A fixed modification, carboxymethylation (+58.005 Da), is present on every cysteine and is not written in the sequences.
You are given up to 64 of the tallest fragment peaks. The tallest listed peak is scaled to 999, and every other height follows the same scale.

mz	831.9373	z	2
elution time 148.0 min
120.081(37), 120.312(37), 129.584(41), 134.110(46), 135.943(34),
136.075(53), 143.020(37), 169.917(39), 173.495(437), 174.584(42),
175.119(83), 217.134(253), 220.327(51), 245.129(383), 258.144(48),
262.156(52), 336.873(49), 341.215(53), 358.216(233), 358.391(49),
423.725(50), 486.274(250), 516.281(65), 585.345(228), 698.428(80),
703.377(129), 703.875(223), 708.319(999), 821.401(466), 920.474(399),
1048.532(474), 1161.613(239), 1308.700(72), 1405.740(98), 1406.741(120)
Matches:
1. TGVPFLQVIPCFQR | 99%
Modified residues: only the fixed ones
Elemental formula: C77H119N19O20S
Calculated monoisotopic mass: 1661.8599 Da
Precursor error: +0.1 ppm
Share of listed intensity explained: 77%
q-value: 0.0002
From protein: WD repeat-containing protein 11 (WDR11, Q9BZH6)
Protein positions: 287-300
Protein's organism: Homo sapiens
Fragment matches:
120.081,imm. F
175.119,y1
217.134,internal-PF-CO
245.129,internal-PF
258.144,b3
358.216,internal-PFL
486.274,internal-PFLQ
585.345,internal-PFLQV
698.428,internal-PFLQVI
703.377,y11^2
708.319,y5
821.401,y6
920.474,y7
1048.532,y8
1161.613,y9
1308.700,y10
1405.740,y11
1406.741,y11 M+1

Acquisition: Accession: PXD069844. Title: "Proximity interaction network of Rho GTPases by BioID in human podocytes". This sample is of Homo sapiens origin. Experimental condition: material: immortalized podocytes, streptavidin pulldown; treatment: BioID bait Rac1; genotype: wild type. The protease here was trypsin. The mass spectrometer used for acquisition was Orbitrap Fusion.